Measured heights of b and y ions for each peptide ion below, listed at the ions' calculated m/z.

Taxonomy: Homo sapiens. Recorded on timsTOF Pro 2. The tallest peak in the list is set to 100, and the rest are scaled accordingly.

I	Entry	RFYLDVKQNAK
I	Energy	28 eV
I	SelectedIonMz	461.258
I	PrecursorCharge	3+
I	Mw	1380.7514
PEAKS
294.677,53 [y5++];
304.177,33 [b2];
344.211,43 [y6++];
401.725,39 [y7++];
460.251,30 [y4];
461.761,23 [b7++];
467.240,42 [b3];
580.324,35 [b4];
582.812,31 [b9++];
588.346,33 [y5];
618.330,40 [b10++];
687.415,30 [y6];
695.351,100 [b5];
794.420,10 [b6];
802.442,16 [y7];
915.526,24 [y8];
922.515,20 [b7]
//

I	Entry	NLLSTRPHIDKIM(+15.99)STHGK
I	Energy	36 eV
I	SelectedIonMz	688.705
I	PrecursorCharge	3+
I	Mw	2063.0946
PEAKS
228.134,29 [b2];
341.218,100 [b3];
574.315,47 [b10++];
690.359,18 [y12++];
789.392,71 [y7];
862.449,89 [y15++];
862.462,38 [b15++];
918.991,58 [y16++];
919.511,31 [b8];
959.502,59 [b17++];
975.533,42 [y17++]
//

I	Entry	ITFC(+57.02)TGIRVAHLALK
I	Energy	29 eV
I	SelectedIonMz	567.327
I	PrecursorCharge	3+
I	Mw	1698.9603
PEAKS
331.234,31 [y3];
444.318,17 [y4];
475.250,32 [b8++];
522.238,11 [b4];
539.348,19 [y10++];
581.377,18 [y5];
589.872,18 [y11++];
628.832,30 [b11++];
669.887,49 [y12++];
685.374,20 [b12++];
720.893,19 [b13++];
743.422,88 [y13++];
751.482,8 [y7];
793.945,100 [y14++];
907.584,7 [y8];
1256.657,23 [b11];
1338.767,15 [y12]
//